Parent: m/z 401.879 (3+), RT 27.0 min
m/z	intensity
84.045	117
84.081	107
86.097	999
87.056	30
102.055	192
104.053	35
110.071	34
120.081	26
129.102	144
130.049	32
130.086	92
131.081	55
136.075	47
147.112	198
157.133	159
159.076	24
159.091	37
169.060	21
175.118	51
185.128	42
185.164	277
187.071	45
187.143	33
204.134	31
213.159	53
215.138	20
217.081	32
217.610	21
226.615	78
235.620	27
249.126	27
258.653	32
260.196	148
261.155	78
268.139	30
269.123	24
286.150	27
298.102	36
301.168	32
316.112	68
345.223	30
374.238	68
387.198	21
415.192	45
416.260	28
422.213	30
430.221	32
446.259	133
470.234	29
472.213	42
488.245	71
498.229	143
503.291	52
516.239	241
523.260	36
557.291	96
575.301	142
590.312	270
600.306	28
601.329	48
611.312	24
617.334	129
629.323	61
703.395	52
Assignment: ERETLEGEIK (prob. 99%)
Modified residues: none | Formula: C50H86N14O20 | Intensity explained: 62% | Backbone bonds with an ion: 7 of 9 | Measured neutral mass: 1202.615 Da | Residues the ladder does not order: E1-R2, G7-E8
Assignments:
y1 +K: 147.112
y2 +I: 260.196
y4 +GE: 446.259
y5 +E: 575.301
b2 +ER: 286.150
b3 +E: 415.192
b4 +T: 516.239
b5 +L: 629.323
y1-H2O: 129.102
y1-NH3: 130.086
y5-H2O: 557.291
b2-H2O: 268.139
b2-NH3: 269.123
b4-H2O: 498.229
b5-H2O: 611.312
a1: 102.055
a3: 387.198
a4: 488.245
a5: 601.329
int(EG-CO): 159.076
int(EG-H2O): 169.060
int(EG): 187.071
int(TL-CO): 187.143
int(TL): 215.138
int(EGE-H2O): 298.102
int(EGE): 316.112
imm E-H2O: 84.045
imm K-NH3: 84.081
imm L/I: 86.097

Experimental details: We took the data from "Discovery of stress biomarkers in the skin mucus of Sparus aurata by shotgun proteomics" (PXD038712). The sample derives from Sparus aurata. The proteins were cleaved with trypsin. The instrument in this experiment was Q Exactive.